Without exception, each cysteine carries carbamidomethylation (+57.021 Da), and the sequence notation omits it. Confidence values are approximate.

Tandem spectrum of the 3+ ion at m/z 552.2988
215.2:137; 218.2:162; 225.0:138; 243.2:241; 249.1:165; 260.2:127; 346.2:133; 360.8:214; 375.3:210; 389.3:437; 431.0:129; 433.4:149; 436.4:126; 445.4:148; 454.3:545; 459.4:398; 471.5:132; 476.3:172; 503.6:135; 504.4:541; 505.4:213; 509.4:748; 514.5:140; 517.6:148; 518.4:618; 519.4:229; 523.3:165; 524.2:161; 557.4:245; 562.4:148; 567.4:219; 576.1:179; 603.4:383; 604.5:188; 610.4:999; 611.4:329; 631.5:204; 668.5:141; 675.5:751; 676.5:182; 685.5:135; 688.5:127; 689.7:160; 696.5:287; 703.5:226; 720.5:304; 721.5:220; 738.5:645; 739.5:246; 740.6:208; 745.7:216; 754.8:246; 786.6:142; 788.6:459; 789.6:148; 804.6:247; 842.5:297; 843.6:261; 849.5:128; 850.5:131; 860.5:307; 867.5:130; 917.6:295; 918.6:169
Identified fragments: y2+ +AK (218.2) | y3+ +Q (346.2) | y4+ +Y (509.4) | y5+ +T (610.4) | y6+ +Q (738.5) | y7+ +E (867.5) | b3+ +LYR (433.4) | b5+ +LE (675.5) | b6+ +L (788.6) | b7+ +E (917.6) | b7++ (459.4) | b8++ +Q (523.3) | y5+ 13C (611.4) | b5+ 13C (676.5) | y6+ 13C (739.5) | b6+ 13C (789.6) | b7+ 13C (918.6)
Possible sequences:
1. LYRLELEQTYQAK [firm, 99%]
Modifications: none; Calculated monoisotopic mass: 1653.8726 Da; Precursor error: +1.2 ppm; Matched intensity: 37%; Bonds covered: 8 of 12; Order not fixed by the main ion series: L1-R3, L4-E5, A12-K13

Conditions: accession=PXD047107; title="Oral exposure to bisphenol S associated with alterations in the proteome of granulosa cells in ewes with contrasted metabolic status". Species sampled: Ovis aries. Sample conditions: strain: Ile-de-France; material: granulosa cells from preovulatory follicles; fraction: gel band 1. Peptides were generated by digestion with trypsin. Source instrument: LTQ Orbitrap Velos. Fragment tolerance: 0.5 m/z.